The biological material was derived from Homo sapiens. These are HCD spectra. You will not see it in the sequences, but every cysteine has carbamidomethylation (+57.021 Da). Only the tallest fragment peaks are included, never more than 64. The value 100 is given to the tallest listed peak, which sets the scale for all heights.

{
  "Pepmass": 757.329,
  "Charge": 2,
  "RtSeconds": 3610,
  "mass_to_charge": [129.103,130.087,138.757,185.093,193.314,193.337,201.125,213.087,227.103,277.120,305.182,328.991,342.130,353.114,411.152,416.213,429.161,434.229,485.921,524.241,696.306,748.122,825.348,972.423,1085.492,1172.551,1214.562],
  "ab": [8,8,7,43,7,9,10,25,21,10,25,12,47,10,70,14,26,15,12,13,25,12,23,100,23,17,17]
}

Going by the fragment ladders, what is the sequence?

At charge 2+, a precursor m/z of 757.329 gives a neutral mass of 1512.643 Da.

y fragments, read from the C-terminus, starting with one water and one proton (19.018):
y? 305.182: +286.164 = a stretch of undetermined residues
y? 434.229: +129.047 = E
y? 696.306: +262.077 = a gap that fits D + F, or D + M(+15.99), or M + M (order open)
y? 825.348: +129.042 = E
y? 972.423: +147.075 = F
y? 1085.492: +113.069 = L/I
MH+ - last y ion: 428.16 = a stretch of undetermined residues

The b ladder begins at 1.007 (a proton) and is read from the N-terminus:
b2 213.087: +212.080 = a gap that fits D + P (order open)
b3 342.130: +129.043 = E
b4 429.161: +87.031 = S

Combined: <gap 212.080>ESLFE<gap 262.077>E<gap 286.164>. These steps give only the mass of each gap. L stands for leucine or isoleucine, which have the same mass.

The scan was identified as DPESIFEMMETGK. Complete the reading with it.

212.080 = DP (calculated 212.080)
262.077 = MM (calculated 262.081)
286.164 = TGK (calculated 286.164)
The peptide's calculated mass is 1512.648 Da.

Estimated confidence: secure, 99%
Interpreted peaks:
m/z 305.182: y3
m/z 434.229: y4
m/z 696.306: y6
m/z 825.348: y7
m/z 972.423: y8
m/z 1085.492: y9
m/z 213.087: b2
m/z 342.130: b3
m/z 429.161: b4
m/z 129.103: y1-H2O
m/z 130.087: y1-NH3
m/z 416.213: y4-H2O
m/z 411.152: b4-H2O
m/z 524.241: b5-H2O
m/z 185.093: a2
m/z 201.125: internal SI
m/z 227.103: internal PE
m/z 277.120: internal FE